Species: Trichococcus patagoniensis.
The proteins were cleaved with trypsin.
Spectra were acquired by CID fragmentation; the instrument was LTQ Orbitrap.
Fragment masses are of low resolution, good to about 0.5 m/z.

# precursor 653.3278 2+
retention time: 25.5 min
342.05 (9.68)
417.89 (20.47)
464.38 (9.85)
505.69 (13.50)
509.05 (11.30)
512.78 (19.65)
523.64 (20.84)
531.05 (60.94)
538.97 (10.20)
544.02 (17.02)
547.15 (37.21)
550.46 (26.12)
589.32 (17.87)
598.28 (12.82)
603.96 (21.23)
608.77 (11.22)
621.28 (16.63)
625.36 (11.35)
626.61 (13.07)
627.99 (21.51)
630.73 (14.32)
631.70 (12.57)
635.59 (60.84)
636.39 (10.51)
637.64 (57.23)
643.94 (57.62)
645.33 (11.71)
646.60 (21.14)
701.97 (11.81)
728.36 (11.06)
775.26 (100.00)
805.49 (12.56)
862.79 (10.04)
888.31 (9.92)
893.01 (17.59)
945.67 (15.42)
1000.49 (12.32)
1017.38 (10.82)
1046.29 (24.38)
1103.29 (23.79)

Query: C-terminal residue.
The residue is arginine (R).

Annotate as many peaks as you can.
547.15	y5
775.26	y7 +EV
888.31	y8 +I
1046.29	y10 +TG
523.64	y10^2
589.32	y11^2 +M
417.89	b5
531.05	b6 +I
643.94	precursor-H2O^2

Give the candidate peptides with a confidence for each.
{"AGMTGIEVDSVAR": "99%"}

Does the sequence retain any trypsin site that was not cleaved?
No site was missed.

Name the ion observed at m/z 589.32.
At m/z 589.32: y11^2, corresponding to the last 11 residues (MTGIEVDSVAR), charge 2+.

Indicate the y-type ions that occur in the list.
y5, y7, y8, y10 and y11.